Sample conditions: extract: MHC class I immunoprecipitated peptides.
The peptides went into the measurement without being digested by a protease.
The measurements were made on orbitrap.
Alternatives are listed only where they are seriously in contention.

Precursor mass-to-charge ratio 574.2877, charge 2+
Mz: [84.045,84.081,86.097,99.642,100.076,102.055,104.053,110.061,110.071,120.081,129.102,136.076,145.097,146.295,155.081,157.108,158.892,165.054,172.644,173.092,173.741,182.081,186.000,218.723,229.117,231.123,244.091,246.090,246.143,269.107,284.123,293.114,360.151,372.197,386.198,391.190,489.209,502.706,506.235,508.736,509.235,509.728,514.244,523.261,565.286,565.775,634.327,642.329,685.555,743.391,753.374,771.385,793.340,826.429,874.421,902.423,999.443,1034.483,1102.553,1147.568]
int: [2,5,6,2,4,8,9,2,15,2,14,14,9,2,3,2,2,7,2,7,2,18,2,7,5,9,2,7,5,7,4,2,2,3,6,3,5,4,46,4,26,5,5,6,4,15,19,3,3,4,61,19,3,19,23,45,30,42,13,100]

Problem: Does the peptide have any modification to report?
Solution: No modification to report.

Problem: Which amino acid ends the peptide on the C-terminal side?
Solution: It is leucine or isoleucine (L/I).

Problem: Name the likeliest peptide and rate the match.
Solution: RYADKHMNI
Confidence: 0.98
Next best: nothing close

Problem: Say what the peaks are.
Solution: 1147.57 [prec]; 753.37 [b6-H2O]; 506.24 [b4]; 902.42 [b7]; 999.44 [b8-NH3]; 634.33 [b5]; 771.39 [b6]; 110.07 [imm. H]; 565.78 [prec-NH3 2+]; 136.08 [imm. Y]; 104.05 [imm. M]; 269.11 [internal-HM]; 246.09 [internal-MN]; 386.20 [b6 2+]; 86.10 [imm. L/I]; 489.21 [b4-NH3]; 84.08 [imm. K-NH3]; 514.24 [y4]; 229.12 [y2-NH3]; 246.14 [y2]; 743.39 [a6]; 508.74 [b8 2+]; 565.29 [prec-H2O 2+]; 642.33 [y5]; 360.15 [y3-NH3]